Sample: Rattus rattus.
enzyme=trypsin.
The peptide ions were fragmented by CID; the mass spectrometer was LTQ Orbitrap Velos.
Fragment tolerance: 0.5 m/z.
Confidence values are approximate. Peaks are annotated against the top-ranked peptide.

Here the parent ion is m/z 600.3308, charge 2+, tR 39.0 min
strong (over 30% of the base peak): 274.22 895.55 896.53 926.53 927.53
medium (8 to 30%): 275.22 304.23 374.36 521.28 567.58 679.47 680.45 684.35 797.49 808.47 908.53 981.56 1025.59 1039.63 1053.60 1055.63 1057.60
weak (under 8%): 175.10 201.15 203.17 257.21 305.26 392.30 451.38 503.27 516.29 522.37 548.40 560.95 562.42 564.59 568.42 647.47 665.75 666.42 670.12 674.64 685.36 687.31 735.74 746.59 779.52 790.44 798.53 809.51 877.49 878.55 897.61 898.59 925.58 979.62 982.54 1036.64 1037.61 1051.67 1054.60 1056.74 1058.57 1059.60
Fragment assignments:
- y1, 175.10
- y2, 274.22
- y4, 516.29
- y5, 679.47
- y6, 808.47
- b1, 392.30
- b2, 521.28
- b3, 684.35
- b4, 797.49
- b5, 926.53
- b6, 1025.59
- y2-NH3, 257.21
- y6-H2O, 790.44
- b2-H2O, 503.27
- b3-H2O, 666.42
- b4-H2O, 779.52
- b5-H2O, 908.53
- b2 M+1, 522.37
- y5 M+1, 680.45
- b3 M+1, 685.36
- b4 M+1, 798.53
- y6 M+1, 809.51
- b5 M+1, 927.53
Possible sequences:
1. [iTRAQ8plex]-SEYLEVR, probability 99%
Precursor error: -2.5 ppm; Cleavages seen: 6 of 6